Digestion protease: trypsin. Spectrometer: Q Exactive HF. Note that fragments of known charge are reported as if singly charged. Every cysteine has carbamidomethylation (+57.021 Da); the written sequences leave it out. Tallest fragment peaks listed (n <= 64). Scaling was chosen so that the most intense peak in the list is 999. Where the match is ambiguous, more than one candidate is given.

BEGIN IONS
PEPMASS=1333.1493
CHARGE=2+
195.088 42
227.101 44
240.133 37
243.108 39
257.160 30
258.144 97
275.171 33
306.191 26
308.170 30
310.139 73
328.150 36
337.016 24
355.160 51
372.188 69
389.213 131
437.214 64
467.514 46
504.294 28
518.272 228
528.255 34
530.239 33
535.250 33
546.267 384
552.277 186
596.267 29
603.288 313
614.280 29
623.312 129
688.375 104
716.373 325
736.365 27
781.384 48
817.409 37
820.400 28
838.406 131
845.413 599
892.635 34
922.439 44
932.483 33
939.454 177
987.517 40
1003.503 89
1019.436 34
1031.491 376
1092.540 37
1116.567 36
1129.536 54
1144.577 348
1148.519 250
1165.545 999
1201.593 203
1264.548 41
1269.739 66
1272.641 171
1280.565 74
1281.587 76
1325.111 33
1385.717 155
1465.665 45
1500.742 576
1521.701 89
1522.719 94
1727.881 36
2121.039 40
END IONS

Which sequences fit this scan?
[Gln->pyro-Glu]-QTPVHGLEWIGAIDPETGGTAYNQK [0.99]

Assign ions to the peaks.
- 275.171: y2
- 389.213: y3
- 552.277: y4
- 623.312: y5
- 781.384: y7
- 838.406: y8
- 939.454: y9
- 1165.545: y11
- 1280.565: y12
- 1521.701: y15
- 310.139: b3
- 546.267: b5
- 603.288: b6
- 716.373: b7
- 845.413: b8
- 1031.491: b9
- 1144.577: b10
- 1201.593: b11
- 1272.641: b12
- 1385.717: b13
- 1500.742: b14
- 257.160: y2-H2O
- 258.144: y2-NH3
- 372.188: y3-NH3
- 535.250: y4-NH3
- 820.400: y8-H2O
- 1148.519: y11-NH3
- 528.255: b5-H2O
- 518.272: a5
- 688.375: a7
- 1003.503: a9
- 195.088: internal HG
- 227.101: internal PE
- 243.108: internal NQ
- 308.170: internal HGL
- 328.150: internal PET
- 437.214: internal HGLE
- 504.294: internal PVHGL

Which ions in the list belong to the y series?
y2, y3, y4, y5, y7, y8, y9, y11, y12 and y15.

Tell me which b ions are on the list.
b3, b5, b6, b7, b8, b9, b10, b11, b12, b13 and b14.

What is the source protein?
Immunoglobulin heavy variable 1-15 (Ighv1-15, A0A0A6YXA5), residues 58 to 82 (other genes whose proteins hold it: 5).